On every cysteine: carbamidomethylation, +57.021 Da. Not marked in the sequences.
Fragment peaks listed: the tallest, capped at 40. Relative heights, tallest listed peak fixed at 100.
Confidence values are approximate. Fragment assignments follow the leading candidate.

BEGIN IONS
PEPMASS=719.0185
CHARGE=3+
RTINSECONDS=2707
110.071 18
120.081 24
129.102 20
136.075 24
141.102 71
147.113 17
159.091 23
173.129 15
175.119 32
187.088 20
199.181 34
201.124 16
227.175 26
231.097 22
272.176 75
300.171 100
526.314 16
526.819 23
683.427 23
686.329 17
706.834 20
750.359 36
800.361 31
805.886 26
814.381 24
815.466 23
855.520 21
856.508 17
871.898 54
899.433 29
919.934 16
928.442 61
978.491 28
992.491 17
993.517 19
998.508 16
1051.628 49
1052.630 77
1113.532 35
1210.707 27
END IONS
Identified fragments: 110.071 is imm H | 159.091 is imm W | 175.119 is y(1) | 272.176 is a(2) | 300.171 is b(2) | 686.329 is y(6) | 706.834 is y(13)++ | 750.359 is y(14)++ | 800.361 is y(7) | 805.886 is y(15)-NH3++ | 814.381 is y(15)++ | 871.898 is y(16)++ | 899.433 is y(8) | 919.934 is y(17)-NH3++ | 928.442 is y(17)++ | 998.508 is y(9) | 1113.532 is y(10)
Match: LWIDQSGEIDVVNHTTGDR [confident]
Modifications: none; Elemental formula: C92H143N27O33; Precursor neutral mass: 2154.034 Da; Residues whose order the peaks leave open: L1-W2, G7-I9, H14-D18

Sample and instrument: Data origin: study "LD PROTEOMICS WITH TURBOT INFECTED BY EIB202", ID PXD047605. Sample species: Scophthalmus maximus. Conditions of this sample: material: liver lipid droplets; time: 48 hours post-injection; treatment: PBS injection (control). Proteins were proteolysed with trypsin. For these measurements the instrument was Q Exactive HF and fragmentation was done by HCD.